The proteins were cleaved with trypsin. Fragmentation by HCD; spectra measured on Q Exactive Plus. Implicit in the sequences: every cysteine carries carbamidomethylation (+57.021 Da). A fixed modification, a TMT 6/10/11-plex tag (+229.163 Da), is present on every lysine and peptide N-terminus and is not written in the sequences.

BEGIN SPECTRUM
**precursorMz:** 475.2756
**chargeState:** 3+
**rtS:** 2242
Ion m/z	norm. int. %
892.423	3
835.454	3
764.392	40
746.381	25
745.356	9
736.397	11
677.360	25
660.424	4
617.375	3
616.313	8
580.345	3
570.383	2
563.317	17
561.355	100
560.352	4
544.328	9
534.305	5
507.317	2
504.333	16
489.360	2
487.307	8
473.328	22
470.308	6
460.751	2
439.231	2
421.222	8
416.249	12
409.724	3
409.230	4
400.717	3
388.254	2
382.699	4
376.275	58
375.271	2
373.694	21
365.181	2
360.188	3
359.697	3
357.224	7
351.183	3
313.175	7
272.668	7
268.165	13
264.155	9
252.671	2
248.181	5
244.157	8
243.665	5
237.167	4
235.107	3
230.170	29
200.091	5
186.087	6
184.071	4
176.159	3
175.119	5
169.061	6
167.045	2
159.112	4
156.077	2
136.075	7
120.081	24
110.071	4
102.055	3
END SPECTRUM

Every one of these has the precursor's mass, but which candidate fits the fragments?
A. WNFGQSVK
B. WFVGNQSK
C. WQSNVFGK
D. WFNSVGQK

D; WFNSVGQK.

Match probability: 99%
Interpreted peaks:
  376.275 y1
  504.333 y2
  252.671 y2 2+
  561.355 y3
  660.424 y4
  416.249 b1
  563.317 b2
  677.360 b3
  764.392 b4
  487.307 y2-NH3
  244.157 y2-NH3 2+
  544.328 y3-NH3
  272.668 y3-NH3 2+
  746.381 b4-H2O
  388.254 a1
  736.397 a4
  186.087 GQ internal
  120.081 imm F
  230.170 tag ion
Probably co-isolated: VDGDEFLVM(+15.99)R [z=3] - y1 175.119, y3 421.222, y4 534.305, b4 616.313, b5 745.356, b6 892.423